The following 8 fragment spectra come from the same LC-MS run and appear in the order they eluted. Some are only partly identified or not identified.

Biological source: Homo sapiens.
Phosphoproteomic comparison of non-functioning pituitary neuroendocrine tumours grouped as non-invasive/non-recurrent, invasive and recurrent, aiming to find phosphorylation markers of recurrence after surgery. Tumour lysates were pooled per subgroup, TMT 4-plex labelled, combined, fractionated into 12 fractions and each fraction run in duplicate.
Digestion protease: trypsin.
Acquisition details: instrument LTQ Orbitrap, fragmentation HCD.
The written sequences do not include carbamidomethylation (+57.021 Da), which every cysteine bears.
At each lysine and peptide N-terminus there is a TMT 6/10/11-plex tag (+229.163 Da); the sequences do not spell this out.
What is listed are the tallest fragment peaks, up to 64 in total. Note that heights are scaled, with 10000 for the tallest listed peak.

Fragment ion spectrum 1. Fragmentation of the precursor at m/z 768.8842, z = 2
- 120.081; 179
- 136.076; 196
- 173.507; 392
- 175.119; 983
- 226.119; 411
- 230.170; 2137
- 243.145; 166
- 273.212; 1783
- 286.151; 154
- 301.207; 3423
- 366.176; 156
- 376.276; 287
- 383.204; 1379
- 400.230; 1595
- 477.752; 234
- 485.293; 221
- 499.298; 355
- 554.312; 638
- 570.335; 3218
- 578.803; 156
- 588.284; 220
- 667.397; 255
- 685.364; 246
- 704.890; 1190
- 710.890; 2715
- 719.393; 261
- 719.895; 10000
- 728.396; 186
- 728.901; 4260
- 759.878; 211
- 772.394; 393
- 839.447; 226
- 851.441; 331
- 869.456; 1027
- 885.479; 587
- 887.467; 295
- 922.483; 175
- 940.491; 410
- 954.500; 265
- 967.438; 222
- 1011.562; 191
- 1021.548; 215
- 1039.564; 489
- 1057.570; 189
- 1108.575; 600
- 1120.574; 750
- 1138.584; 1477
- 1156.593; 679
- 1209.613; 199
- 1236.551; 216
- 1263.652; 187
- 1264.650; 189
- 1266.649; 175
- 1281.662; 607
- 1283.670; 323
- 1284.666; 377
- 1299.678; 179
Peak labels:
  175.12 y1 +R
  400.23 y3 +PQ
  499.30 y4 +V
  570.34 y5 +A
  685.36 y6 +D
  772.39 y7 +S
  885.48 y8 +L
  1236.55 y11 +PSS(+79.97)
  301.21 b1 +A
  485.29 b3 +PS
  967.44 b7
  286.15 y2-NH3
  383.20 y3-NH3
  954.50 y9-H3PO4
  477.75 y9-H3PO4²⁺
  1138.58 y11-H3PO4
  554.31 b4-H3PO4
  667.40 b5-H3PO4
  869.46 b7-H3PO4
  940.49 b8-H3PO4
  1039.56 b9-H3PO4
  273.21 a1
  719.90 p-H3PO4²⁺
  759.88 p-H2O²⁺
  226.12 PQ internal
  230.17 tag ion
Peptide candidates:
#1 APSS(+79.97)LSDAVPQR - 99%
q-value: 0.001
From protein: SURP and G-patch domain-containing protein 2 (SUGP2, Q8IX01)
Location: 570-581
Neutral mass: 1535.754 Da
Residues whose order the peaks leave open: P2-S3, P10-Q11

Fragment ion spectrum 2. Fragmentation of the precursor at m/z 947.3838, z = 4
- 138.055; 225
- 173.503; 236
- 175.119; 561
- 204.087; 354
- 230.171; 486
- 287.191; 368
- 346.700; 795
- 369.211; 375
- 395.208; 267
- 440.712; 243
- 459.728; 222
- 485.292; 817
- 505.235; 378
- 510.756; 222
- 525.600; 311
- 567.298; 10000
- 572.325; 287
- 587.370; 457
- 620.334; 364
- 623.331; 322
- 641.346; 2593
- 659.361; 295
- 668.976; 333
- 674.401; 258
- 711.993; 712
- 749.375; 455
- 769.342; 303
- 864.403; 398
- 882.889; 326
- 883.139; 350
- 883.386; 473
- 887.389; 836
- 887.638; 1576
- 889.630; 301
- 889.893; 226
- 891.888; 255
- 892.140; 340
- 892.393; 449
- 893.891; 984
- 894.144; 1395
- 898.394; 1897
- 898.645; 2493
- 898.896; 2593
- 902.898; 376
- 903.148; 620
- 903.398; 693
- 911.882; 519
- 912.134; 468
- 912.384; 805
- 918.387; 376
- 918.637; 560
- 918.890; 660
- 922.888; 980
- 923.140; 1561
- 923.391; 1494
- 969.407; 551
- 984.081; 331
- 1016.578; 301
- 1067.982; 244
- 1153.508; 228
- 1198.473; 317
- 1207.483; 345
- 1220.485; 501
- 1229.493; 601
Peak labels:
  175.12 y1 +R
  620.33 y6
  749.38 y7 +E
  864.40 y8 +D
  510.76 y9²⁺ +R
  567.30 y10²⁺ +L
  287.19 b1 +G
  485.29 b3 +PT
  572.33 b4 +S
  1153.51 y21-H3PO4²⁺
  641.35 b5-H3PO4
  922.89 p-H3PO4⁴⁺
  230.17 tag ion
  923.14 p-H3PO4⁴⁺+i
  923.39 p-H3PO4⁴⁺+2i
Peptide candidates:
#1 GPTSS(+79.97)PCEEEGDEGEEDRTS(+79.97)DLRDEASSVTR - 55%
#2 GPTSS(+79.97)PCEEEGDEGEEDRT(+79.97)SDLRDEASSVTR - 35%
From protein: Zinc finger CCCH domain-containing protein 18 (ZC3H18, Q86VM9)
Location: 91-121
Neutral mass: 3785.506 Da

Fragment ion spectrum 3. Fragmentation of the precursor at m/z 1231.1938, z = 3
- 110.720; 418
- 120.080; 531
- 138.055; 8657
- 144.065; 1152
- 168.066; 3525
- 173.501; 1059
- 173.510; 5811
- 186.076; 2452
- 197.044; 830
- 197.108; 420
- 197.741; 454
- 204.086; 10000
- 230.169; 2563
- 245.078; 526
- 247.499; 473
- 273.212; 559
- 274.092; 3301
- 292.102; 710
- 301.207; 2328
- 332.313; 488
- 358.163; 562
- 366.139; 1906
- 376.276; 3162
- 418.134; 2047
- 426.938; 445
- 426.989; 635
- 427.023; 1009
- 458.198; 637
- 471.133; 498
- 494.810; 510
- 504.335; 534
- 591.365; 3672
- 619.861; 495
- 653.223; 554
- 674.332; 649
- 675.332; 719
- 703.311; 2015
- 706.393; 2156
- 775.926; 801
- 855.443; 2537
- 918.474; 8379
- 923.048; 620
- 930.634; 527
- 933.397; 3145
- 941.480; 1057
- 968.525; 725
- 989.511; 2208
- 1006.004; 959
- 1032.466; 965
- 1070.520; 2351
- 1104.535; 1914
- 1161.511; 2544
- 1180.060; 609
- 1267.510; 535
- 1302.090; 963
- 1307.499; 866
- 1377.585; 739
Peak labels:
  376.28 y1 +K
  504.34 y2 +Q
  591.37 y3 +S
  706.39 y4 +D
  918.47 y6 +PD
  989.51 y7 +A
  1104.54 y8 +D
  703.31 b5
  933.40 b7 +TE
  1032.47 b8 +V
  1161.51 b9 +E
  1377.59 b11 +SE
  358.16 EVE internal
  120.08 F immonium
  230.17 tag ion
Peptide candidates:
#1 EGGDDTEVESEAFSCSEGSEQQDAPDDSQK - 90%
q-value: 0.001
From protein: Little elongation complex subunit 1 (ICE1, Q9Y2F5)
Location: 1102-1131
Neutral mass: 3690.560 Da
Residues whose order the peaks leave open: E1-D5, T6-E7, S10-E11, A12-Q22, P25-D26

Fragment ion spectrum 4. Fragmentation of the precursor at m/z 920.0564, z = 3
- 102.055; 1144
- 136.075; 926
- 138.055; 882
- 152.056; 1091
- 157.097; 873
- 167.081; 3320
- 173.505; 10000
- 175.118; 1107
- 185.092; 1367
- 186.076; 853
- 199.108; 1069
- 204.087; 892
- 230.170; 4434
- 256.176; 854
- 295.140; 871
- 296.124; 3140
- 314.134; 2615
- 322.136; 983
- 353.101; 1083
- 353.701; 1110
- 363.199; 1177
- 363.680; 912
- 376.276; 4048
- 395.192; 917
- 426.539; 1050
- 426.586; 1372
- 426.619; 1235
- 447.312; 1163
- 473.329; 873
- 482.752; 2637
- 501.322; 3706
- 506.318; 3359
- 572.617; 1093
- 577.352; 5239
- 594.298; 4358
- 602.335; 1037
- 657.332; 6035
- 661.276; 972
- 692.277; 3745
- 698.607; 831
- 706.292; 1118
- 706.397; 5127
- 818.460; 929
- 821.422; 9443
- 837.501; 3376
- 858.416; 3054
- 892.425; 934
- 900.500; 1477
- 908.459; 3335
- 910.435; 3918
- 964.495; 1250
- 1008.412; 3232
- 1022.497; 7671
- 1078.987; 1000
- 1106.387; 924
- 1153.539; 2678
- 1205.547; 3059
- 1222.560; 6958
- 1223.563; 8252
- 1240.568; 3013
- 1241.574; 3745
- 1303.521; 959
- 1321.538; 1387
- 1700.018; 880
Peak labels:
  175.12 y1 +R
  363.20 y3 +ST
  1106.39 y9
  506.32 b2 +YL
  577.35 b3 +A
  706.40 b4 +E
  821.42 b5 +D
  908.46 b6 +S
  1022.50 b7 +N
  1153.54 b8 +M
  1240.57 b9 +S
  657.33 y6-H3PO4
  1008.41 y9-H3PO4
  1321.54 y12-H3PO4
  661.28 y12-H3PO4²⁺
  1222.56 b9-H2O
  157.10 PS-CO internal
  167.08 PS-H2O internal
  185.09 PS internal
  296.12 PSE-H2O internal
  314.13 PSE internal
  102.06 E immonium
  136.08 Y immonium
  230.17 tag ion
  1223.56 b9-H2O+i
  1241.57 b9+i
Peptide candidates:
#1 YLAEDSNMSVPSEPSS(+79.97)PQS(+79.97)STR - 75%
#2 YLAEDSNMSVPSEPS(+79.97)SPQS(+79.97)STR - 10%
#3 YLAEDSNMSVPSEPSS(+79.97)PQSS(+79.97)TR - 5%
From protein: Serine/threonine-protein kinase PRP4 homolog (PRP4K, Q13523)
Location: 554-575
Neutral mass: 2757.147 Da

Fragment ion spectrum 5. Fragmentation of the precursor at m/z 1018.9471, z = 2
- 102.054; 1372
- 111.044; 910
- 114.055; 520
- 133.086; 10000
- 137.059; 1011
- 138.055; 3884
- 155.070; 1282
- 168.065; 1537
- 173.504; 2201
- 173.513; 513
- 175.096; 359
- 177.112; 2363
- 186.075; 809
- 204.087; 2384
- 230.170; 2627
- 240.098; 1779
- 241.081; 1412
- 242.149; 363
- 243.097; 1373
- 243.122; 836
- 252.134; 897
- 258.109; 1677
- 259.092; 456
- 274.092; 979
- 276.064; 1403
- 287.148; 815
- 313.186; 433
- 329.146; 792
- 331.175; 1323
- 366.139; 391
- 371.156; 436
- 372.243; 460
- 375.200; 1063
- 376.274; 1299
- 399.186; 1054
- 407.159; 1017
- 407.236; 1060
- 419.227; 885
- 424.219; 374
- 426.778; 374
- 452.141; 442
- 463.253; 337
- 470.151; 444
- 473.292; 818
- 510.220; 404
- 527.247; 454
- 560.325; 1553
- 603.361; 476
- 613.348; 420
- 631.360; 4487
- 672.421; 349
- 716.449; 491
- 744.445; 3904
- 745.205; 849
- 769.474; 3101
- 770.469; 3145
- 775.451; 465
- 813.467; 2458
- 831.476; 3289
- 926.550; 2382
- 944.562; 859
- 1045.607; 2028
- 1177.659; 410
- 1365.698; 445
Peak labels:
  407.16 y3 +CDI
  372.24 b2 +AA
  473.29 b3 +T
  560.33 b4 +S
  631.36 b5 +A
  744.45 b6 +I
  831.48 b7 +S
  944.56 b8 +I
  1045.61 b9 +T
  613.35 b5-H2O
  813.47 b7-H2O
  926.55 b8-H2O
  716.45 a6
  102.05 E immonium
  230.17 tag ion
Peptide candidates:
#1 AATSAISITSSDS(+79.97)ECDI - 35%
#2 AATSAISITSS(+79.97)DSECDI - 35%
#3 AATSAISITS(+79.97)SDSECDI - 30%
From protein: Homeobox protein SIX6 (SIX6, O95475)
Location: 230-246
Neutral mass: 2035.880 Da

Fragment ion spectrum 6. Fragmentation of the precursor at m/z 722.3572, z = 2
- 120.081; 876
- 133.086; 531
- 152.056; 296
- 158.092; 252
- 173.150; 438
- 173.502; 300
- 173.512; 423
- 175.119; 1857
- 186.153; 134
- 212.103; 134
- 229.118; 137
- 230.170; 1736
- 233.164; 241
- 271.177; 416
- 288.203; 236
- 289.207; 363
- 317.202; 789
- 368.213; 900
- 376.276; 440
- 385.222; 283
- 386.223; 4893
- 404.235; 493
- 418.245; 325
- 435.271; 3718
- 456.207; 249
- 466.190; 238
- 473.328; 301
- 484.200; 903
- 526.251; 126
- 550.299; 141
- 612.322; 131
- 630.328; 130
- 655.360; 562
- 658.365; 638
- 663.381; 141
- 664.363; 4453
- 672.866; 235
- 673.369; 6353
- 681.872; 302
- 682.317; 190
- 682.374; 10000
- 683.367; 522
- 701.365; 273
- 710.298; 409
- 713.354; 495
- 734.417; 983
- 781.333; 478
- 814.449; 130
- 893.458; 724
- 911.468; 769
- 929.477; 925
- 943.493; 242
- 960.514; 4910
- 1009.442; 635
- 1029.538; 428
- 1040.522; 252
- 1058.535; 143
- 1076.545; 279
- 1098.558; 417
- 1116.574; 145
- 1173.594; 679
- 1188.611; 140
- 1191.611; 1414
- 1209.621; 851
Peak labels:
  175.12 y1 +R
  288.20 y2 +I
  435.27 y3 +F
  550.30 y4 +D
  663.38 y5 +L
  734.42 y6 +A
  960.51 y8 +PE
  317.20 b1 +S
  484.20 b2 +S(+79.97)
  710.30 b4 +PE
  781.33 b5 +A
  1009.44 b7 +LD
  158.09 y1-NH3
  271.18 y2-NH3
  418.25 y3-NH3
  943.49 y8-NH3
  1029.54 y9-H3PO4
  386.22 b2-H3PO4
  466.19 b2-H2O
  612.32 b4-H3PO4
  911.47 b7-H3PO4
  1058.54 b8-H3PO4
  289.21 a1
  456.21 a2
  673.37 p-H3PO4²⁺
  713.35 p-H2O²⁺
  229.12 LD internal
  526.25 PEALD internal
  120.08 F immonium
  230.17 tag ion
Peptide candidates:
#1 SS(+79.97)PEALDFIR - 99%
From protein: Rho GTPase-activating protein 36 (ARHGAP36, Q6ZRI8)
Location: 443-452
Neutral mass: 1442.700 Da
Residues whose order the peaks leave open: P3-E4

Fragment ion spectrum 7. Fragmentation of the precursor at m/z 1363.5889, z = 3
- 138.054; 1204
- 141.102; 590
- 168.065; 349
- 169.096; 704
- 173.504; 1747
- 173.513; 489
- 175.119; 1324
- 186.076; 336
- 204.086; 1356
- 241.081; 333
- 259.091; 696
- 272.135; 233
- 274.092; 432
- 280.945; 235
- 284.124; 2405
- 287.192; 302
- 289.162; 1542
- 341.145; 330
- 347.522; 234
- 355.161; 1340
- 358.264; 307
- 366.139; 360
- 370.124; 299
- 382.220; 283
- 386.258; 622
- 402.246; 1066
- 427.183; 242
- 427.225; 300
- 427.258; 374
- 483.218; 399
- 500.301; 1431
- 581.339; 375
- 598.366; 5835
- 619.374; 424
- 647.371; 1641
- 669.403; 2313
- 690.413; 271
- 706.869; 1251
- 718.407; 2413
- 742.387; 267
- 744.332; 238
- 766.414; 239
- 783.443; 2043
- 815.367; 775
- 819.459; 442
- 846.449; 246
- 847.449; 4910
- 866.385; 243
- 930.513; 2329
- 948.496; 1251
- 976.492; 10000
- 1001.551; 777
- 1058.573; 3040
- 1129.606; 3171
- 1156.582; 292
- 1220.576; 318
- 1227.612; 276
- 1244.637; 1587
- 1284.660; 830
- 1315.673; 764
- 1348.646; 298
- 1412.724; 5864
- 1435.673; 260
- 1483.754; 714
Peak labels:
  175.12 y1 +R
  289.16 y2 +N
  402.25 y3 +I
  598.37 y5 +PV
  669.40 y6 +A
  783.44 y7 +N
  930.51 y8 +F
  1001.55 y9 +A
  1058.57 y10 +G
  1129.61 y11 +A
  1244.64 y12 +D
  1315.67 y13 +A
  1412.72 y14 +P
  706.87 y14²⁺
  1483.75 y15 +A
  742.39 y15²⁺
  287.19 b1 +G
  386.26 b2 +V
  500.30 b3 +N
  647.37 b4 +F
  718.41 b5 +A
  847.45 b6 +E
  976.49 b7 +E
  1220.58 b9 +PM(+15.99)
  1348.65 b10 +Q
  1435.67 b11 +S
  272.14 y2-NH3
  581.34 y5-NH3
  766.41 y7-NH3
  1227.61 y12-NH3
  1156.58 b9-CH4SO
  358.26 a2
  619.37 a4
  690.41 a5
  819.46 a6
  948.50 a7
  141.10 AP-CO internal
  169.10 AP internal
  241.08 EE-H2O internal
  259.09 EE internal
  284.12 PAD internal
  355.16 APAD internal
  427.18 AEEP internal
  483.22 PADAGA internal
Peptide candidates:
#1 GVNFAEEPM(+15.99)QSDS(+79.97)EDGEEEEAAPADAGAFNAPVINR - 85%
#2 GVNFAEEPM(+15.99)QS(+79.97)DSEDGEEEEAAPADAGAFNAPVINR - 10%
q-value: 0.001
From protein: cAMP-dependent protein kinase type II-beta regulatory subunit (PRKAR2B, P31323)
Location: 73-108
Neutral mass: 4087.745 Da
Residues whose order the peaks leave open: P8-M9, D12-A21, P32-V33

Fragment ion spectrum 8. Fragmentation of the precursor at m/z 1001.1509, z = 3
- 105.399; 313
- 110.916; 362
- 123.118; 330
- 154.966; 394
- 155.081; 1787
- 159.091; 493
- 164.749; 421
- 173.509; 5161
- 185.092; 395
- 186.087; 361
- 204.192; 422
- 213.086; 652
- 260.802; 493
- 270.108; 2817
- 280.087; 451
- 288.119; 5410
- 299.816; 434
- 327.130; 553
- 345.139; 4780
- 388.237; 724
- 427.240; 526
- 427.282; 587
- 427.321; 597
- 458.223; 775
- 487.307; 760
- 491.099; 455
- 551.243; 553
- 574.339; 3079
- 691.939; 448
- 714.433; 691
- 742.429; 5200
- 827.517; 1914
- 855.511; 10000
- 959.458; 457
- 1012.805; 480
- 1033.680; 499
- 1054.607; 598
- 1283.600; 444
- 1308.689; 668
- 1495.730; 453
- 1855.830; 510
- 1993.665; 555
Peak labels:
  288.12 y3 +PDG
  345.14 y4 +G
  458.22 y5 +L
  388.24 b2 +GT
  487.31 b3 +V
  574.34 b4 +S
  742.43 b6 +PA
  855.51 b7 +L
  270.11 y3-H2O
  327.13 y4-H2O
  1308.69 b12-H3PO4
  714.43 a6
  827.52 a7
  155.08 GP internal
  185.09 SP internal
  186.09 QG internal
  213.09 PD internal
  159.09 W immonium
Peptide candidates:
#1 GTVSPALPTGES(+79.97)PEWVQEQGALLGPDG - 85%
From protein: Zinc finger protein 358 (ZNF358, Q9NW07)
Location: 542-568
Neutral mass: 3000.431 Da
Residues whose order the peaks leave open: G1-T2, P5-A6, P8-L22, P25-G27